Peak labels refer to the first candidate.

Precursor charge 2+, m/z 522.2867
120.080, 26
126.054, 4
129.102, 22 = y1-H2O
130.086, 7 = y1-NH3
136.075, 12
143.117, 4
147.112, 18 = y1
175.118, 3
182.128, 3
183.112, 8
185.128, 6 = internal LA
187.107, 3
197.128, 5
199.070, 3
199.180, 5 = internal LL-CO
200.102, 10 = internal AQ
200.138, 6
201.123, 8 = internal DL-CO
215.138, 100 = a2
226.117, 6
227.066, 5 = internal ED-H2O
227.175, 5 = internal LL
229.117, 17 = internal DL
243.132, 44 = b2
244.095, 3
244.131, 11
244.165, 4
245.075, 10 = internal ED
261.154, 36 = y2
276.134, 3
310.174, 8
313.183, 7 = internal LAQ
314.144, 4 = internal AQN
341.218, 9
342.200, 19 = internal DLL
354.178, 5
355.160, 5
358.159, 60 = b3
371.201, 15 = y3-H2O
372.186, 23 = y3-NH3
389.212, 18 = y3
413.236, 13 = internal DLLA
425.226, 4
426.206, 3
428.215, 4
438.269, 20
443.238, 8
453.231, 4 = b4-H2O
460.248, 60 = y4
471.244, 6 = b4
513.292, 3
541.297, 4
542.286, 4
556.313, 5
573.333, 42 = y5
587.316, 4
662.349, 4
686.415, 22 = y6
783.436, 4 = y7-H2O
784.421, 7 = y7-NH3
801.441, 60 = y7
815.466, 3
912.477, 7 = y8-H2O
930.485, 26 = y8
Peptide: LEDLLAQNK [99%]
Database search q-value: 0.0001
Neutral mass: 1042.559 Da
Order not fixed by the main ion series: none

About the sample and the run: Digestion enzyme: trypsin. The peptide ions were fragmented by HCD; the mass spectrometer was Orbitrap Exploris 480.